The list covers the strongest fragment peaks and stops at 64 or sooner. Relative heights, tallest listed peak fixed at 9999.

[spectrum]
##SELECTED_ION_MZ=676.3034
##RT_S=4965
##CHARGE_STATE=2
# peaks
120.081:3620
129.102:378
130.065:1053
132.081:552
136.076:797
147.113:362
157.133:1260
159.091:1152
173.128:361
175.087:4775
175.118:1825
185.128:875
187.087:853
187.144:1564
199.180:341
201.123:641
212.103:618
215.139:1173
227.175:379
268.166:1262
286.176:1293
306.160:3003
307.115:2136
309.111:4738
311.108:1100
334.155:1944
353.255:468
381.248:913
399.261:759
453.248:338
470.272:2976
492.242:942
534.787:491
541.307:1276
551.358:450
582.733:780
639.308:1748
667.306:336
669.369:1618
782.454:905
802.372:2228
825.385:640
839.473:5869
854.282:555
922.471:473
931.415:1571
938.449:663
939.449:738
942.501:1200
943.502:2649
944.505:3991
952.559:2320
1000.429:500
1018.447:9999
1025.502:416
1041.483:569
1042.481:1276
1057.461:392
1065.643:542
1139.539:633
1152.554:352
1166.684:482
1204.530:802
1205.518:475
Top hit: FWSEYFTTDR
Chance of being right: 0.99
PTMs: none | Theoretical neutral mass: 1350.5881 Da | Mass error: +3.1 ppm | Share of listed intensity explained: 33% | Bond coverage: 7 of 9 | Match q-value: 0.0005 | Source protein: Arylacetamide deacetylase (Aadac, Q9QZH8) | Location: 248-257 | Precursor neutral mass: 1350.592 Da
Annotated peaks: [(120.081, "immonium F"), (136.076, "immonium Y"), (159.091, "immonium W"), (175.118, "y1"), (306.160, "a2"), (334.155, "b2"), (492.242, "y4"), (639.308, "y5"), (802.372, "y6"), (931.415, "y7"), (1000.429, "y8-H2O"), (1018.447, "y8"), (1204.530, "y9")]
Likely co-fragmented peptide: LATLLGLQAPPTR (2+), giving b2 185.128, b3 286.176, b4 399.261, y4 470.272, y5 541.307, y6 669.369, y7 782.454, y8 839.473, y9 952.559, y10 1065.643, y11 1166.684

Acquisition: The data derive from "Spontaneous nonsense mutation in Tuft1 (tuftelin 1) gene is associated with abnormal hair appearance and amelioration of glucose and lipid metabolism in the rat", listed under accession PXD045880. The sample under study is from Rattus norvegicus. Conditions of this sample: strain: BXH6 recombinant inbred; material: liver; genotype: wild type. Protein digestion was performed with trypsin. The spectra come from Orbitrap Exploris 480, and fragmentation was by HCD.